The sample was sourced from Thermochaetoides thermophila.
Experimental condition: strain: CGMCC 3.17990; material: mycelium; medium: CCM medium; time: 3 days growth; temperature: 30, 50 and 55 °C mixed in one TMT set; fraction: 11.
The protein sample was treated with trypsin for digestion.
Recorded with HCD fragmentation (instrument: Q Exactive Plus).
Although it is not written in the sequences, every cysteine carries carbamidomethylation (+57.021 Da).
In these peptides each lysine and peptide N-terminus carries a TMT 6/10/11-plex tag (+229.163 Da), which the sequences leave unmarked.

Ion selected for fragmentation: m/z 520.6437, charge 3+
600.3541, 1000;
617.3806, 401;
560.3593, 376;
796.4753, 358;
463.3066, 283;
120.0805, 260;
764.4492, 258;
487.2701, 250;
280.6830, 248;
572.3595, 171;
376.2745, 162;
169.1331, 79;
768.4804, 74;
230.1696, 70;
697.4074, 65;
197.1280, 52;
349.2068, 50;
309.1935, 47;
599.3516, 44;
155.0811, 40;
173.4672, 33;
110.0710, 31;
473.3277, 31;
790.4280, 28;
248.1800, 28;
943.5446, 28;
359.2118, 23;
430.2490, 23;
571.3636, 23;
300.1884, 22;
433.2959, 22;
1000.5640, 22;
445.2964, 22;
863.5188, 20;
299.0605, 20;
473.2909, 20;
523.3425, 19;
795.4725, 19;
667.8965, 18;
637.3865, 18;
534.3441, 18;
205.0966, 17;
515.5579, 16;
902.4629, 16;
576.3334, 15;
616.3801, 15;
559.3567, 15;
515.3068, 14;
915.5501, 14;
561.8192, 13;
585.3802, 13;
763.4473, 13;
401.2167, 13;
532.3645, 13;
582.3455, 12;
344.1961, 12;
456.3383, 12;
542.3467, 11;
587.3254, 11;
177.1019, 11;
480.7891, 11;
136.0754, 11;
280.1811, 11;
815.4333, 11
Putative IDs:
1) EAGIPVFGPSK 99%
Error: -2.1 ppm | Backbone bonds with an ion: 10 of 10 | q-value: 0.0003 | From protein: Putative bifunctional purine biosynthetic protein (CTHT_0070180, G0SHI9) | Taxon: Chaetomium thermophilum | Measured neutral mass: 1558.909 Da | Stretches of unproven order: none
Marked peaks:
| m/z | ion |
|---|---|
| 120.08 | immonium F |
| 155.08 | int GP |
| 169.13 | int PV-CO |
| 177.10 | int FG-CO |
| 197.13 | int PV |
| 205.10 | int FG |
| 230.17 | intact tag |
| 280.68 | y3^2 |
| 300.19 | y4-H2O^2 |
| 309.19 | y4^2 |
| 344.20 | int PVF |
| 359.21 | b1 |
| 376.27 | y1 |
| 401.22 | int PVFG |
| 430.25 | b2 |
| 445.30 | y2-H2O |
| 463.31 | y2 |
| 480.79 | y7^2 |
| 487.27 | b3 |
| 542.35 | y3-H2O |
| 560.36 | y3 |
| 572.36 | a4 |
| 582.35 | b4-H2O |
| 600.35 | b4 |
| 617.38 | y4 |
| 697.41 | b5 |
| 764.45 | y5 |
| 768.48 | a6 |
| 796.48 | b6 |
| 863.52 | y6 |
| 915.55 | a7 |
| 943.54 | b7 |
| 1000.56 | b8 |